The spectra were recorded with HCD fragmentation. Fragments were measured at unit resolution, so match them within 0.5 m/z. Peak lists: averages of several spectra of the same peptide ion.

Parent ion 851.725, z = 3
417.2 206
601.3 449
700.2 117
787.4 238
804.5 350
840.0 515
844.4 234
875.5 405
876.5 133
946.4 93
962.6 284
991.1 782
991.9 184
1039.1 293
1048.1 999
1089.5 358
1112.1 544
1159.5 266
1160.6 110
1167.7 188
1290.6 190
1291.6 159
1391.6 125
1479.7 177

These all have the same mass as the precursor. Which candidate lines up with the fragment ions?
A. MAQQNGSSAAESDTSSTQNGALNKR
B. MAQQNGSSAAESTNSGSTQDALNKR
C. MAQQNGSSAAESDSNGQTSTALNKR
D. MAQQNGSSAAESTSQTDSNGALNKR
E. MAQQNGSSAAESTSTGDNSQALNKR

Option: B; peptide: MAQQNGSSAAESTNSGSTQDALNKR.

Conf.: confident, 99%
Explained peaks: 417.2 y3; 601.3 y5; 700.2 b7-NH3; 804.5 y15++; 840.0 y16++; 844.4 y7; 875.5 y17++; 946.4 b10; 962.6 y19++; 991.1 y20++; 1039.1 y21-H2O++; 1048.1 y21++; 1089.5 y10; 1112.1 y22++; 1159.5 y11-NH3; 1160.6 y11-NH3 isotope; 1290.6 y12; 1291.6 y12 isotope; 1391.6 y13